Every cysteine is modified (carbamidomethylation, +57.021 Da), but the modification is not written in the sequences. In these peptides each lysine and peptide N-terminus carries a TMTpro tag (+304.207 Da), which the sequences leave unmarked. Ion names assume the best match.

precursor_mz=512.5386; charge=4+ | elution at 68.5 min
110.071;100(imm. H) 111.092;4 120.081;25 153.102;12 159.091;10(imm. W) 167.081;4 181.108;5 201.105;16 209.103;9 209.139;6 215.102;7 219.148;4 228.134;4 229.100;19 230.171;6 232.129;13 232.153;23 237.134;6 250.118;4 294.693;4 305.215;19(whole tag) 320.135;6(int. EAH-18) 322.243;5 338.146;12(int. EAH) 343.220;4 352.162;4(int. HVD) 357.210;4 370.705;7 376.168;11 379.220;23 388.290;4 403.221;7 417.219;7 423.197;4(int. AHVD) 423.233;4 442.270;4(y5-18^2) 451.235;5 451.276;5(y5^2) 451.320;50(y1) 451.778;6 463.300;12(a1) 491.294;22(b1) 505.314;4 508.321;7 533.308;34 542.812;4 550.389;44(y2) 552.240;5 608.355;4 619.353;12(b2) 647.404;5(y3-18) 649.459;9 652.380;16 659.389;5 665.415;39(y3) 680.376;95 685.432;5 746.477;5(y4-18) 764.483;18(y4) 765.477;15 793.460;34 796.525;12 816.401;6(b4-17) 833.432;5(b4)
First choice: WQT[-18.0106]MIEAHVDVK (good)
Modifications: dehydration on T3 | Calculated monoisotopic mass: 2046.1218 Da | Organism: Homo sapiens

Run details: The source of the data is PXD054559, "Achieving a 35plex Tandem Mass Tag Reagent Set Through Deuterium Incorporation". Species: Homo sapiens. Recorded for this sample: material: cells. Proteolytic enzyme: trypsin. Dissociation method: HCD.